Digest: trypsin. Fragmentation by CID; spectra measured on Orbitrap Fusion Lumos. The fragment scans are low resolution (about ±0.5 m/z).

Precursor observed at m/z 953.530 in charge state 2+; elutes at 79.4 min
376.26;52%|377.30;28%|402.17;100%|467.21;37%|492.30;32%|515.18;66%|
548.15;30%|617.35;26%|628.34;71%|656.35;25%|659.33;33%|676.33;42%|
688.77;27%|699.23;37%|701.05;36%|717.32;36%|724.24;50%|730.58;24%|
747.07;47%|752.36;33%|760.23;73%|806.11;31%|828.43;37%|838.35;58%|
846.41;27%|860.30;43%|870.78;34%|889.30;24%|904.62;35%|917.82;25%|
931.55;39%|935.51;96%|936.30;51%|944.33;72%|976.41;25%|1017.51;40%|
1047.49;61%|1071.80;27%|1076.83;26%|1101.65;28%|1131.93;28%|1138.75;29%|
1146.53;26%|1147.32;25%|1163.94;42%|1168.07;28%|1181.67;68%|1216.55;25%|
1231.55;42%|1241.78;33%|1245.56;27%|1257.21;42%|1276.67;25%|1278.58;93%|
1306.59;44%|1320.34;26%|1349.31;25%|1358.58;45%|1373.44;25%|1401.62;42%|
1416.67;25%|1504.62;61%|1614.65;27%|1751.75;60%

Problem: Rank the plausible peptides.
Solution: (tmt)-GDLIIEFEVIFPER
Confidence: high

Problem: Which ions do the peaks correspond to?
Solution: 402.17 b2 | 515.18 b3 | 548.15 y4 | 628.34 b4 | 760.23 y6 | 889.30 y7 | 944.33 p-H2O 2+ | 1017.51 b7 | 1146.53 b8 | 1245.56 b9 | 1278.58 y10 | 1358.58 b10 | 1504.62 y12

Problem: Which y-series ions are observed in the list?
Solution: y4, y6, y7, y10 and y12.